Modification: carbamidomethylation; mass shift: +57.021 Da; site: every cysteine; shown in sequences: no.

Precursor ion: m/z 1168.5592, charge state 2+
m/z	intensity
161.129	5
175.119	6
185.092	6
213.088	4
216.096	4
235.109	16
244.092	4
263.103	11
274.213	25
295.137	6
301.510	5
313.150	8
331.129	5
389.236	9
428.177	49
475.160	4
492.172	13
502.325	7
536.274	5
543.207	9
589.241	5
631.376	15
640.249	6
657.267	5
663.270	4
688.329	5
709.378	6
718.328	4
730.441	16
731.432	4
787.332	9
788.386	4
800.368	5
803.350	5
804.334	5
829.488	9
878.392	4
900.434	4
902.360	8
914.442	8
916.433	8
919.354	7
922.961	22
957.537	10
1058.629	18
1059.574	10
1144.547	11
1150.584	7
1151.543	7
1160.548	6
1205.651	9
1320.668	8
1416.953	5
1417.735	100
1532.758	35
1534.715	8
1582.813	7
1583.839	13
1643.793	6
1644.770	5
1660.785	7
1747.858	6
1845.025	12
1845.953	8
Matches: no confident match
Precursor neutral mass: 2335.104 Da

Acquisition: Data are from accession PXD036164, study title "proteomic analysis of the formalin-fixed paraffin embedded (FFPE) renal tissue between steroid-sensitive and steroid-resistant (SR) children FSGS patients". Source species: Homo sapiens. Pediatric focal segmental glomerulosclerosis patients were compared by steroid response to find proteins and pathways linked to steroid resistance. Formalin-fixed paraffin-embedded renal biopsies from steroid-sensitive and steroid-resistant patients were profiled by label-free LC-MS/MS proteomics. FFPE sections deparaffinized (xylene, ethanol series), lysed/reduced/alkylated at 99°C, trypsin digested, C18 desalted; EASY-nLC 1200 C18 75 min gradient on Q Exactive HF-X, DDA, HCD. Proteolytic enzyme: trypsin. Precursor fragmentation: HCD.